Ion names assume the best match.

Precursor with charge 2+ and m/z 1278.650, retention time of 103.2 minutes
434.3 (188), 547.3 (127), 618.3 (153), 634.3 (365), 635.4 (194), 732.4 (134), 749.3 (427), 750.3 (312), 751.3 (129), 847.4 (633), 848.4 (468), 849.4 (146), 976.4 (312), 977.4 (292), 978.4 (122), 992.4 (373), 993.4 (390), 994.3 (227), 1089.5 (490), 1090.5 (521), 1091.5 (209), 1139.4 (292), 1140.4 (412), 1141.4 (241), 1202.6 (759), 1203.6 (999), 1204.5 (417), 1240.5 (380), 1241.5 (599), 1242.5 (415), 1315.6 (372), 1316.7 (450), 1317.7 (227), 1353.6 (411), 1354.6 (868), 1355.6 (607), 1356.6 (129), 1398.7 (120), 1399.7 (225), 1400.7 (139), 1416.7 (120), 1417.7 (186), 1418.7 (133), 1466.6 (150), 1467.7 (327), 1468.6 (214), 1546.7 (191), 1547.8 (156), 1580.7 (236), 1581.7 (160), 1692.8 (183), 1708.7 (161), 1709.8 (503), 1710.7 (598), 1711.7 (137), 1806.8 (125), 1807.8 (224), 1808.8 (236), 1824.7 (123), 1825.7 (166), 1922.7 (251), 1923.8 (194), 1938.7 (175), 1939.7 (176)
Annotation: nothing assigned
Peptide candidates: not identified
Observed mass: 2555.285 Da

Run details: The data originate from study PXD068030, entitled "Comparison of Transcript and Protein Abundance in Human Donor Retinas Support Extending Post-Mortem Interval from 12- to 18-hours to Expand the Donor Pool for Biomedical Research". The biological source of the sample is Homo sapiens. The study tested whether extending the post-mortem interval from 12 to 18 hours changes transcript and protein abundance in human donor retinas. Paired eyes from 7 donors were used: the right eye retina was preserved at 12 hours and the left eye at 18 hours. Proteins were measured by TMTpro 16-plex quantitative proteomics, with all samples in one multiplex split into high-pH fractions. Conditions of this sample: material: retina (macular punch inferior to fovea); mixed in multiplex: post-mortem interval 12 h and 18 h, 7 donors; fraction: high pH fraction 21% acetonitrile. Digestion enzyme: trypsin. Peptides were fragmented with CID and the spectra were recorded on Orbitrap Eclipse. Fragment m/z values are accurate only to about 0.5.